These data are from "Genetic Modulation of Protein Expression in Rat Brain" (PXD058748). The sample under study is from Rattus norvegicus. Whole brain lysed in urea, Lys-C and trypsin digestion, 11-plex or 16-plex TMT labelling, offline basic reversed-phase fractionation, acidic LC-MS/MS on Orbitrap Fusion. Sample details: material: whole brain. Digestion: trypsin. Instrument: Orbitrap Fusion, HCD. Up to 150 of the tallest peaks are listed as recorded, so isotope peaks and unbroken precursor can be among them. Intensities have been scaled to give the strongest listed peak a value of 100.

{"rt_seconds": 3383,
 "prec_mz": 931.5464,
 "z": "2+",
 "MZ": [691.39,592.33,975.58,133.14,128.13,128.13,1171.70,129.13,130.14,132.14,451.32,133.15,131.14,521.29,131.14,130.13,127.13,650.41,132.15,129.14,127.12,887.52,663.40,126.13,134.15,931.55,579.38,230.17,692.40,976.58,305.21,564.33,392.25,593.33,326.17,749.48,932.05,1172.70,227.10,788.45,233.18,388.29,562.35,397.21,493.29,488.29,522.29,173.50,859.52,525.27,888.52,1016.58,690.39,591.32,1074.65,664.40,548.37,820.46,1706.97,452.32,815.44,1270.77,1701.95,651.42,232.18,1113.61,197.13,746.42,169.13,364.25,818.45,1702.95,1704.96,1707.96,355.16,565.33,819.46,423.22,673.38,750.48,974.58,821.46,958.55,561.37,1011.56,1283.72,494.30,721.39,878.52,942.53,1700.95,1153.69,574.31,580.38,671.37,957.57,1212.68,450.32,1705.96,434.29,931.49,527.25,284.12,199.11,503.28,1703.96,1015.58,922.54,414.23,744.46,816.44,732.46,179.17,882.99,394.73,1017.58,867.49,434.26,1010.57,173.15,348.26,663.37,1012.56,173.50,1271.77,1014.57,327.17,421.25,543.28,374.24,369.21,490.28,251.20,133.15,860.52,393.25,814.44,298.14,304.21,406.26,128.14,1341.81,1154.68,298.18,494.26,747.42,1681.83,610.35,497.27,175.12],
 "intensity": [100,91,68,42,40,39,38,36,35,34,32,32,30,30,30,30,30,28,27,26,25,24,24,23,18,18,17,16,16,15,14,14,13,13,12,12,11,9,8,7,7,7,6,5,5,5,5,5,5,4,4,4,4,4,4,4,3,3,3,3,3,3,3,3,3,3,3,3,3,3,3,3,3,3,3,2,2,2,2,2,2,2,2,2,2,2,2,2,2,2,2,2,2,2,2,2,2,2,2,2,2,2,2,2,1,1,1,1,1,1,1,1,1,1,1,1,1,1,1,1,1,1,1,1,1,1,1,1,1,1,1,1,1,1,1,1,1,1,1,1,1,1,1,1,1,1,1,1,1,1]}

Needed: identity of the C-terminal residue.
Lysine (K)

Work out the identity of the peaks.
126.13 -> reporter, 127.12 -> reporter, 127.13 -> reporter, 128.13 -> reporter, 128.13 -> reporter, 128.14 -> reporter, 129.13 -> reporter, 129.14 -> reporter, 130.13 -> reporter, 130.14 -> reporter, 131.14 -> reporter, 131.14 -> reporter, 132.14 -> reporter, 132.15 -> reporter, 133.14 -> reporter, 133.15 -> reporter, 133.15 -> reporter, 134.15 -> reporter, 169.13 -> internal VP-CO, 197.13 -> internal VP, 199.11 -> internal PE-CO, 227.10 -> internal PE, 305.21 -> tag ion, 326.17 -> internal VPE, 327.17 -> internal VPE isotope, 364.25 -> a(1)+, 392.25 -> b(1)+, 393.25 -> internal VPVP, 397.21 -> internal EAVP, 423.22 -> internal PVPE, 434.29 -> y(1)-NH3+, 451.32 -> y(1)+, 452.32 -> y(1)+ isotope, 488.29 -> y(6)++, 493.29 -> a(2)+, 494.30 -> a(2)+ isotope, 503.28 -> b(2)-H2O+, 521.29 -> b(2)+, 522.29 -> internal PVPEV, 525.27 -> internal PEVAQ, 561.37 -> y(2)-H2O+, 562.35 -> y(2)-NH3+, 564.33 -> a(3)+, 565.33 -> a(3)+ isotope, 574.31 -> b(3)-H2O+, 579.38 -> y(2)+, 580.38 -> y(2)+ isotope, 592.33 -> b(3)+, 593.33 -> internal PVPEVA, 650.41 -> y(3)+, 651.42 -> y(3)+ isotope, 663.40 -> a(4)+, 664.40 -> a(4)+ isotope, 673.38 -> b(4)-H2O+, 691.39 -> b(4)+, 692.40 -> b(4)+ isotope, 732.46 -> y(4)-NH3+, 749.48 -> y(4)+, 750.48 -> y(4)+ isotope, 788.45 -> b(5)+, 859.52 -> a(6)+, 860.52 -> a(6)+ isotope, 878.52 -> y(5)+, 887.52 -> b(6)+, 888.52 -> b(6)+ isotope, 922.54 -> parent-H2O++, 931.55 -> parent++, 932.05 -> parent++ isotope, 957.57 -> y(6)-H2O+, 958.55 -> y(6)-NH3+, 975.58 -> y(6)+, 976.58 -> y(6)+ isotope, 1074.65 -> y(7)+, 1113.61 -> b(8)+, 1153.69 -> y(8)-H2O+, 1171.70 -> y(8)+, 1172.70 -> y(8)+ isotope, 1212.68 -> b(9)+, 1270.77 -> y(9)+, 1271.77 -> y(9)+ isotope, 1283.72 -> b(10)+, 1341.81 -> y(10)+

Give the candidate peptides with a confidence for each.
(+304.21)-SEAVPVPEVAQK(+304.21)
Match probability: 0.99
Alternative assignments: none close

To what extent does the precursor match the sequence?
Calculated m/z: 931.5476; error: -1.3 ppm.

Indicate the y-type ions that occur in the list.
y1, y2, y3, y4, y5, y6, y7, y8, y9 and y10.

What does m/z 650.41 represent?
Ion y(3)+ is the peak at m/z 650.41: the last 3 residues (AQK), charge 1+.

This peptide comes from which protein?
Neurabin-1 (Ppp1r9a, O35867), residues 274 to 285.